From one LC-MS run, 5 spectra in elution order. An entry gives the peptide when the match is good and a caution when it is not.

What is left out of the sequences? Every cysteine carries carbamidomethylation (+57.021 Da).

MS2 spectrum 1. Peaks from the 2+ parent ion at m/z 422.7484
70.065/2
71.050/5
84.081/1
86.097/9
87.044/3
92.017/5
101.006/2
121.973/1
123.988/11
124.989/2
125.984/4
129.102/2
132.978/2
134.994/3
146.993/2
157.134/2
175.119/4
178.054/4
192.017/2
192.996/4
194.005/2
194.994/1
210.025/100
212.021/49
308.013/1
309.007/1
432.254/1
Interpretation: IADLKER (leaning)
What each peak is: 175.119 is y(1) +R, 432.254 is y(3) +KE, 157.134 is a(2), 84.081 is imm K-NH3, 86.097 is imm L/I

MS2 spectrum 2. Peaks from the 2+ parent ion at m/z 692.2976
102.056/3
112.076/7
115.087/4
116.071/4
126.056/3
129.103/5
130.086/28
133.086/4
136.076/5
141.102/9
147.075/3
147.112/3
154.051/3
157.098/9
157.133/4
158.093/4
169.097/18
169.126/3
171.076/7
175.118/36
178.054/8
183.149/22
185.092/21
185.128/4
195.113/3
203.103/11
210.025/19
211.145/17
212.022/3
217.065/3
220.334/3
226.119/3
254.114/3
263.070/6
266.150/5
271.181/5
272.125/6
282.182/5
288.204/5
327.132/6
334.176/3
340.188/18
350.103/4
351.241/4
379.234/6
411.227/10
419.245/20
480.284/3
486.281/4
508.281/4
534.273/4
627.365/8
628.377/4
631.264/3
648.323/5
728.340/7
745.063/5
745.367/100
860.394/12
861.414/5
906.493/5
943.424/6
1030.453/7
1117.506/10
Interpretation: TTSSM(+15.99)DPNDMLR (confident)
Explained intensity: 42%; Bonds covered: 7 of 11; Residues whose order the peaks leave open: S3-M5, P7-N8
What each peak is: 175.118 is y(1) +R, 288.204 is y(2) +L, 419.245 is y(3) +M, 534.273 is y(4) +D, 745.367 is y(6) +PN, 860.394 is y(7) +D, 203.103 is b(2) +TT, 158.093 is y(1)-NH3, 728.340 is y(6)-NH3, 185.092 is b(2)-H2O, 272.125 is b(3)-H2O, 263.070 is internal M(+15.99)D, 327.132 is internal DPN, 350.103 is internal SM(+15.99)D

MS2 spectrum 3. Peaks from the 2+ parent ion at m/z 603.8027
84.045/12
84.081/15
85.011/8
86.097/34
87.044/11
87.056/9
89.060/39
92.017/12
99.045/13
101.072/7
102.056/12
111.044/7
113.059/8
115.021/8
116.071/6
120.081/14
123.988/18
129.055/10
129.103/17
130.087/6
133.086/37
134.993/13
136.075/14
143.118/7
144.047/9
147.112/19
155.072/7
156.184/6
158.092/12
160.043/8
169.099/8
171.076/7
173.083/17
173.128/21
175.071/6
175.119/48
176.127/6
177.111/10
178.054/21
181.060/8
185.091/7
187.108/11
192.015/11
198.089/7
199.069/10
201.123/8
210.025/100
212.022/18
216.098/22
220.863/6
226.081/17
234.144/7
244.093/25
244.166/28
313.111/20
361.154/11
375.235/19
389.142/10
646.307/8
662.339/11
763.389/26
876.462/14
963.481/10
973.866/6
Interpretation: NESLTATDSLR (confident)
Explained intensity: 29%; Bonds covered: 6 of 10; Residues whose order the peaks leave open: N1-E2, A6-D8, S9-L10
What each peak is: 175.119 is y(1) +R, 375.235 is y(3) +SL, 662.339 is y(6) +ATD, 763.389 is y(7) +T, 876.462 is y(8) +L, 244.093 is b(2) +NE, 158.092 is y(1)-NH3, 226.081 is b(2)-H2O, 313.111 is b(3)-H2O, 87.056 is a(1), 216.098 is a(2), 84.045 is imm E-H2O, 86.097 is imm L/I, 102.056 is imm E

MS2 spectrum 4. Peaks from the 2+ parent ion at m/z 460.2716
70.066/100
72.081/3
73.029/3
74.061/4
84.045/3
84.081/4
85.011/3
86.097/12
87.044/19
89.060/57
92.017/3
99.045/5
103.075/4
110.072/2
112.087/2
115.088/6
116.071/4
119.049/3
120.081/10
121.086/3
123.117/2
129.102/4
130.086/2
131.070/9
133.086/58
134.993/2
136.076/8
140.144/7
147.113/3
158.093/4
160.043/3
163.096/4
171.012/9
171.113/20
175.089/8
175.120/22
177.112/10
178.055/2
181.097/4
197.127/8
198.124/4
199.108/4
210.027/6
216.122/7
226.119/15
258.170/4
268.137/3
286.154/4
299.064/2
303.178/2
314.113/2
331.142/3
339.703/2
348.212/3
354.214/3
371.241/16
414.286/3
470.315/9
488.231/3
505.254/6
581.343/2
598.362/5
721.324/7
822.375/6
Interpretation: (-17.03)-QLPQVPVR (confident)
Explained intensity: 35%; Bonds covered: 5 of 7; Residues whose order the peaks leave open: Q1-L2, P6-V7
What each peak is: 175.120 is y(1) +R, 371.241 is y(3) +PV, 470.315 is y(4) +V, 598.362 is y(5) +Q, 348.212 is y(6)²⁺ +P, 158.093 is y(1)-NH3, 354.214 is y(3)-NH3, 581.343 is y(5)-NH3, 339.703 is y(6)-NH3²⁺, 84.045 is a(1), 197.127 is a(2), 70.066 is imm P, 72.081 is imm V, 86.097 is imm L/I, 112.087 is imm R-NH3

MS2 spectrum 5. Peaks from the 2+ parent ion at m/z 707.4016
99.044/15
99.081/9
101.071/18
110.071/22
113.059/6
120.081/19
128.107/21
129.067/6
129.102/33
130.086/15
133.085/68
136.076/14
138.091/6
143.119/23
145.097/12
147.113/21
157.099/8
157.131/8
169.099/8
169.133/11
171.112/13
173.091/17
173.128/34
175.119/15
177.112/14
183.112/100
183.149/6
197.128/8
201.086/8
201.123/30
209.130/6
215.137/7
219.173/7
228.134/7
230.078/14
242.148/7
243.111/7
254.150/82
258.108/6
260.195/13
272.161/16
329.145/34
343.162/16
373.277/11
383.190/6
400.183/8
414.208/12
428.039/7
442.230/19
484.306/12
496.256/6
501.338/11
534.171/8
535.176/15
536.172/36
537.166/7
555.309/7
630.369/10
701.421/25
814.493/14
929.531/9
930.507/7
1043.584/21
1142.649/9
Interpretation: VTAVNDIAEQLLK (confident)
Explained intensity: 52%; Bonds covered: 10 of 12; Residues whose order the peaks leave open: V1-T2, A8-E9
What each peak is: 147.113 is y(1) +K, 260.195 is y(2) +L, 373.277 is y(3) +L, 501.338 is y(4) +Q, 701.421 is y(6) +AE, 814.493 is y(7) +I, 929.531 is y(8) +D, 1043.584 is y(9) +N, 1142.649 is y(10) +V, 201.123 is b(2) +VT, 272.161 is b(3) +A, 129.102 is y(1)-H2O, 130.086 is y(1)-NH3, 484.306 is y(4)-NH3, 183.112 is b(2)-H2O, 254.150 is b(3)-H2O, 173.128 is a(2), 329.145 is internal VND, 343.162 is internal NDI, 400.183 is internal AVND, 442.230 is internal VNDI, 101.071 is imm Q

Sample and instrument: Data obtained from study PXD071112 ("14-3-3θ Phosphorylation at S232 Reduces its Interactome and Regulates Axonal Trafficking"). Source organism: Mus musculus. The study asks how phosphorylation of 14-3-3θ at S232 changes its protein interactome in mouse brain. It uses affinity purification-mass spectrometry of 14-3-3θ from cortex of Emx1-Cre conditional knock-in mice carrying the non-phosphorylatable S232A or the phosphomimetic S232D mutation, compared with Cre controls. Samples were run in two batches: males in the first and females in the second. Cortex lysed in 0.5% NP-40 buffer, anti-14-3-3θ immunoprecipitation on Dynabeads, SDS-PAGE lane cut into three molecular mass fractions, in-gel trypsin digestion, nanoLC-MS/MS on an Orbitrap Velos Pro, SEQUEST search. The sample: material: cerebral cortex; genotype: 14-3-3θ S232A knock-in; sex: female; time: 3 months of age; extract: anti-14-3-3θ immunoprecipitation. Proteolysis: trypsin. Peptides were fragmented with HCD and the spectra were recorded on LTQ Orbitrap Velos.